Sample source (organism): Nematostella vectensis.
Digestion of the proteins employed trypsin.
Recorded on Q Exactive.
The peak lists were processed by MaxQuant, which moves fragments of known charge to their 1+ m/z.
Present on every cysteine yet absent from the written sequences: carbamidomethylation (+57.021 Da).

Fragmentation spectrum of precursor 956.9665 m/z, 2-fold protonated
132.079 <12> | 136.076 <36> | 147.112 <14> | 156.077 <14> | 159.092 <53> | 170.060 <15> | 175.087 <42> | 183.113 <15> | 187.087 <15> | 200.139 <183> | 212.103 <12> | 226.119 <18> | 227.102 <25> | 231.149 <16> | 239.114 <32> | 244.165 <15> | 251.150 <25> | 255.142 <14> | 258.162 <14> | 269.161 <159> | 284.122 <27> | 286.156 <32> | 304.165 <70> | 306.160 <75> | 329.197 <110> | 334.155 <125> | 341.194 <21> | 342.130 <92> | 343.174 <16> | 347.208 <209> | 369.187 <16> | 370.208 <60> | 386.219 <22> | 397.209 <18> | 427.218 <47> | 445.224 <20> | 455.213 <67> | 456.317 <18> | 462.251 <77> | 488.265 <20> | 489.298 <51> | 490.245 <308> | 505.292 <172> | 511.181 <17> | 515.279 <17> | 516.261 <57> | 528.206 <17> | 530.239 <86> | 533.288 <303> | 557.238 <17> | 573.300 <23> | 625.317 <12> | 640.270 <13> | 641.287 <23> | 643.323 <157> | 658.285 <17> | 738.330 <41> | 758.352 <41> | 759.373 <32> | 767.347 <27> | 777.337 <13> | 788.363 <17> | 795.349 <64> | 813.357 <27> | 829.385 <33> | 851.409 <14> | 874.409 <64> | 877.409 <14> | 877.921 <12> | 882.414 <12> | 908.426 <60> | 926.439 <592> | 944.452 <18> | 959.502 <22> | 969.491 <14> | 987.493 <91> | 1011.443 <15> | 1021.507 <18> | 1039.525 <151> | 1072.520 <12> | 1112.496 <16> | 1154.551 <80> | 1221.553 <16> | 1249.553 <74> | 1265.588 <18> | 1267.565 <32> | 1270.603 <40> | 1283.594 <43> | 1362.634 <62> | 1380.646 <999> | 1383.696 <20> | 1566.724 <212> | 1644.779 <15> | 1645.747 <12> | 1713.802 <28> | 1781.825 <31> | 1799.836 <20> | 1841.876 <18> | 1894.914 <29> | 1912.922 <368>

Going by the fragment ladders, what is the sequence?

The 2+ precursor at m/z 956.9665 corresponds to a neutral mass of 1911.918 Da.

Starting from water plus a proton (19.018), the y series reads from the C-terminus:
y2 269.161: +250.143 = a gap (could be H + L/I, in either order)
y3 370.208: +101.047 = T
y4 530.239: +160.031 = C(+57.02)
y5 643.323: +113.084 = L/I
y6 758.352: +115.029 = D
y7 829.385: +71.033 = A
y8 926.439: +97.054 = P
y9 1039.525: +113.086 = L/I
y10 1154.551: +115.026 = D
y11 1283.594: +129.043 = E
y12 1380.646: +97.052 = P
y13 1566.724: +186.078 = W
y14 1713.802: +147.078 = F
MH+ - last y ion: 199.12 = a gap (could be A + K, in either order)

Beginning at a proton (1.007), read the b ions from the N-terminus:
b2 200.139: +199.132 = a gap (could be A + K, in either order)
b3 347.208: +147.069 = F
b4 533.288: +186.080 = W
b? 874.409: +341.121 = an unresolved gap
b? 987.493: +113.084 = L/I
b? 1270.603: +283.110 = an unresolved gap
b? 1383.696: +113.093 = L/I
b? 1644.779: +261.083 = a gap (could be C(+57.02) + T, or M(+15.99) + N, in either order)
b? 1781.825: +137.046 = H
Going from the last b ion to the whole peptide (MH+ minus water): 113.09 = L/I

So far the sequence reads (199.132 Da)FWPEDLPADLCTHL, with masses in place of the unread parts. Each L may be isoleucine.

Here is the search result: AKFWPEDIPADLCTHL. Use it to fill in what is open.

- AK: calculated 199.132, observed 199.132
The peptide's calculated mass is 1911.919 Da.

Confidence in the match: 99%
Ions assigned: 269.161 is y2, 370.208 is y3, 530.239 is y4, 643.323 is y5, 758.352 is y6, 829.385 is y7, 926.439 is y8, 1039.525 is y9, 1154.551 is y10, 1283.594 is y11, 1380.646 is y12, 1566.724 is y13, 1713.802 is y14, 1841.876 is y15, 200.139 is b2, 347.208 is b3, 533.288 is b4, 874.409 is b7, 987.493 is b8, 1270.603 is b11, 1383.696 is b12, 1644.779 is b14, 1781.825 is b15, 251.150 is y2-H2O, 625.317 is y5-H2O, 908.426 is y8-H2O, 1021.507 is y9-H2O, 1265.588 is y11-H2O, 1362.634 is y12-H2O, 183.113 is b2-NH3, 329.197 is b3-H2O, 515.279 is b4-H2O, 516.261 is b4-NH3, 969.491 is b8-H2O, 882.414 is b15-H2O(2+), 505.292 is a4, 959.502 is a8, 1912.922 is parent, 227.102 is int. PE, 239.114 is int. TH, 284.122 is int. PAD, 306.160 is int. FW-CO, 334.155 is int. FW, 342.130 is int. PED, 397.209 is int. DIPA, 455.213 is int. PEDI, 462.251 is int. KFW, 528.206 is int. WPED, 557.238 is int. PADLC, 658.285 is int. PADLCT, 159.092 is imm. W